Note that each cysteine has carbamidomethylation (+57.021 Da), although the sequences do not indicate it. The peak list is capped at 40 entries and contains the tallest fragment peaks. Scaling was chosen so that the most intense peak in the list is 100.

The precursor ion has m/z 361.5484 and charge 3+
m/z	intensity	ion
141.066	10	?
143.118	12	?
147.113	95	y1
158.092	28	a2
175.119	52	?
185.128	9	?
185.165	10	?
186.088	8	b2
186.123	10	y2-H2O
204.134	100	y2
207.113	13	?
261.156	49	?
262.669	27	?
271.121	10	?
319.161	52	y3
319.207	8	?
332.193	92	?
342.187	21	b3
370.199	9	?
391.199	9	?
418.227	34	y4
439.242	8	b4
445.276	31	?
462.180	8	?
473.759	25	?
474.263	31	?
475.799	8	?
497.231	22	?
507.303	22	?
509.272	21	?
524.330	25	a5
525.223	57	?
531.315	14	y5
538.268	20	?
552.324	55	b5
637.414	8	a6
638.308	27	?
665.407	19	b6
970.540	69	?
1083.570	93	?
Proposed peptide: ANRPILVDGK
ID confidence: firm
Could also be: none close
Mods: none; Mass error: -0.9 ppm; Share of listed intensity explained: 39%; From protein: Glucose-6-phosphate isomerase (gpi-1, Q7K707); Residues: 141-150; Protein's organism: Caenorhabditis elegans; Stretches of unproven order: A1-N2

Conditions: Sample source (organism): Caenorhabditis elegans. Sample details: material: whole worm lysate, RNA bait pulldown; time: gravid adult; medium: NGM plates with E. coli HB101. Digestion was done with trypsin. Which instrument? Q Exactive. The software merged each recognised isotope cluster into one peak at charge 1.